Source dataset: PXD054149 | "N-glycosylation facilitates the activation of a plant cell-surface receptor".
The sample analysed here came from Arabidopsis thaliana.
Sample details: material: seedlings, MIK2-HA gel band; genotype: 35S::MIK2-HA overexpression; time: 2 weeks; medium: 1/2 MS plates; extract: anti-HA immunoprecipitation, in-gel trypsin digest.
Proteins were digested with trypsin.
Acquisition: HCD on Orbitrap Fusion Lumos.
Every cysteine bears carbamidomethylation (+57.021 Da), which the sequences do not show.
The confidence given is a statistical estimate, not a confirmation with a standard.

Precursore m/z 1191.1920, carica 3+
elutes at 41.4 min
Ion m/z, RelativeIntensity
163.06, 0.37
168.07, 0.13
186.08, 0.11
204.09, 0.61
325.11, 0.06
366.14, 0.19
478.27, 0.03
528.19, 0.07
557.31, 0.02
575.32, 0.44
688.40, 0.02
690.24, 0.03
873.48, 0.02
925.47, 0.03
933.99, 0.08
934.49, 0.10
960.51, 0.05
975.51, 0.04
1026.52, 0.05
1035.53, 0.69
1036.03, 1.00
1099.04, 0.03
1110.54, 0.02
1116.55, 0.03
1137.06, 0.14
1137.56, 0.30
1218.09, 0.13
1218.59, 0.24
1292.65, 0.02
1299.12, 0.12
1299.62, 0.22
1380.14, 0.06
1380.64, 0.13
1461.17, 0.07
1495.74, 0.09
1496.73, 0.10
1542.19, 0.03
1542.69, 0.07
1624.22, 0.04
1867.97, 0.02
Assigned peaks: 478.27 -> y4, 575.32 -> y5, 688.40 -> y6, 873.48 -> y8, 960.51 -> y9, 1292.65 -> b12, 557.31 -> y5-18, 168.07 -> HexNAc-2H2O oxonium, 186.08 -> HexNAc-H2O oxonium, 204.09 -> HexNAc oxonium, 366.14 -> HexHexNAc oxonium, 528.19 -> Hex2HexNAc oxonium, 933.99 -> Y0^2+, 1035.53 -> Y1^2+, 1137.06 -> Y2^2+, 1218.09 -> Y3^2+, 1299.12 -> Y4^2+, 1380.14 -> Y5^2+, 934.49 -> Y0^2+ iso1, 1036.03 -> Y1^2+ iso1, 1137.56 -> Y2^2+ iso1, 1218.59 -> Y3^2+ iso1, 1299.62 -> Y4^2+ iso1, 1380.64 -> Y5^2+ iso1
Interpretation: LDLSHNN[Glycan:HexNAc2Hex8]LSGQIPPSFK as its M+2 isotope (90%)
Monoisotopic mass: 3568.5449 Da
Intensity explained: 82%
Cleavages seen: 5 of 16